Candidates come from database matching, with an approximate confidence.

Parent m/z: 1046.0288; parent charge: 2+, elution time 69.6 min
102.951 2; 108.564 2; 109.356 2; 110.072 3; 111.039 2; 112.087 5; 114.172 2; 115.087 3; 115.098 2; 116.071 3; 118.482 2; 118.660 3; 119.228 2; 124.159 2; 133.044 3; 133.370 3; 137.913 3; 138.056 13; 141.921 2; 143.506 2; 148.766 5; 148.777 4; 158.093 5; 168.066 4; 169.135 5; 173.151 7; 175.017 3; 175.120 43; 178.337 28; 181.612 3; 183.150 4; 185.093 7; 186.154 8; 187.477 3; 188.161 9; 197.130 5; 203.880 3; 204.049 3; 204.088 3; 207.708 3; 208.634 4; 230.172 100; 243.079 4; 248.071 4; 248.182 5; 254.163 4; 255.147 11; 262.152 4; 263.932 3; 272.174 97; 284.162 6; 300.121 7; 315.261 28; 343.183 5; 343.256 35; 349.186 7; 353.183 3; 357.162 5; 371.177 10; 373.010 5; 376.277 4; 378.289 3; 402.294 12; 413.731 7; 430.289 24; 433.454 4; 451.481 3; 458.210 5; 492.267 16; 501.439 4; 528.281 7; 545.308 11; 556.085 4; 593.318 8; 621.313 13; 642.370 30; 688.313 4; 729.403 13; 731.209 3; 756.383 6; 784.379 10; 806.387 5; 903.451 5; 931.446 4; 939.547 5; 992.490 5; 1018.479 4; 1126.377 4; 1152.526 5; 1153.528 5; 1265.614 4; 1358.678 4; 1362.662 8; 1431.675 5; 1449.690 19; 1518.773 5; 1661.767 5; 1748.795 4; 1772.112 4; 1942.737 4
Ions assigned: 175.120 [y1], 262.152 [y2], 349.186 [y3], 545.308 [y5], 806.387 [y7], 992.490 [y9], 1152.526 [y10], 1265.614 [y11], 1362.662 [y12], 1449.690 [y13], 1661.767 [y15], 1748.795 [y16], 343.256 [b1], 430.289 [b2], 642.370 [b4], 729.403 [b5], 939.547 [b7], 158.093 [y1-NH3], 528.281 [y5-NH3], 688.313 [y6-NH3], 1431.675 [y13-H2O], 315.261 [a1], 402.294 [a2], 284.162 [PVS internal], 300.121 [SPD internal], 357.162 [C(cam)PV internal], 371.177 [PLC(cam) internal], 458.210 [SPLC(cam) internal], 112.087 [Imm-R-NH3], 133.044 [Imm-C(cam)], 230.172 [intact tag], 1153.528 [y10 13C]
Call: (tmt)-LSPDSPLC(cam)SVTC(cam)PVSSR (99%)
PTMs: a TMT 6/10/11-plex tag on the N-terminus, carbamidomethylation on C8 and carbamidomethylation on C12
Calculated monoisotopic mass: 2090.0339 Da
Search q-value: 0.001
Protein: Zona pellucida sperm-binding protein 2 (ZP2, Q05996)
Location: 623-639
Neutral mass: 2090.043 Da

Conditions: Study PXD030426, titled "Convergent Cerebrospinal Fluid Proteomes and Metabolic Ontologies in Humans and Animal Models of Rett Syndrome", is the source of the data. The study covers Homo sapiens and Rattus norvegicus. The peptides result from digestion with trypsin. Spectra were acquired by HCD fragmentation; the instrument was Orbitrap Fusion Lumos.